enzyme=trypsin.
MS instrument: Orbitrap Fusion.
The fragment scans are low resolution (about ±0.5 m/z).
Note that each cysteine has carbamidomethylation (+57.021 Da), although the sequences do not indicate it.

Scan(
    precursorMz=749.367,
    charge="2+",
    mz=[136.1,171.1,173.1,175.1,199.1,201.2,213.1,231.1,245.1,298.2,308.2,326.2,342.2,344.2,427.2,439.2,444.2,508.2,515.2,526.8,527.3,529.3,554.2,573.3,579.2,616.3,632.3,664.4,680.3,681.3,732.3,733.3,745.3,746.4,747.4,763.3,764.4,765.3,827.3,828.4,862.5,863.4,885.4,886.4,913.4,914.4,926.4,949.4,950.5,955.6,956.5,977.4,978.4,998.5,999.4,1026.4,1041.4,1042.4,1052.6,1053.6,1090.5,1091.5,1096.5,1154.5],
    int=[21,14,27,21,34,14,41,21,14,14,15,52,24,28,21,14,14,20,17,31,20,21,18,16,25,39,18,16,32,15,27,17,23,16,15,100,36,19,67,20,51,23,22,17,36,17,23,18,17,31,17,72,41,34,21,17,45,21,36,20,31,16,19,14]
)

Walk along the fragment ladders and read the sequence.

Taking the precursor at m/z 749.367 with its charge of 2+, we get a neutral mass of 1496.719 Da.

The y ladder begins at 19.018 (water plus a proton) and is read from the C-terminus:
y1 175.1: +156.1 = R
y(n) 508.2: +333.1 = tentatively F + W, or M(+15.99) + W, order unknown
y(n) 579.2: +71.0 = A
y(n) 680.3: +101.1 = T
y(n) 827.3: +147.0 = F
y(n) 926.4: +99.1 = V
y(n) 1041.4: +115.0 = D
y(n) 1154.5: +113.1 = L/I
Delta (MH+ - last y): 343.2 = a gap that this step does not resolve

b series from the N-terminal end, starting value H+ (1.007):
b2 231.1: +230.1 = tentatively D + D, or E + T, or M + V, order unknown
b3 344.2: +113.1 = L/I

Together the steps give [230.1]LLDVFTA[333.1]R, with each open stretch written as its mass. L is written for L/I.

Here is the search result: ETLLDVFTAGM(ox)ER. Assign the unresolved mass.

ET accounts for the 230.1 gap (calc. 230.090).
GM(ox)E accounts for the 333.1 gap (calc. 333.099).
Total: 1496.718 Da calculated, 1496.719 Da from the precursor.

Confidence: near certain, 99%
Peaks accounted for: [(175.1, "y_1"), (213.1, "b_2-H2O"), (231.1, "b_2"), (326.2, "b_3-H2O"), (344.2, "b_3"), (439.2, "b_4-H2O"), (508.2, "y_4"), (554.2, "b_5-H2O"), (579.2, "y_5"), (680.3, "y_6"), (681.3, "y_6 isotope"), (827.3, "y_7"), (828.4, "y_7 isotope"), (926.4, "y_8"), (1041.4, "y_9"), (1042.4, "y_9 isotope"), (1154.5, "y_10")]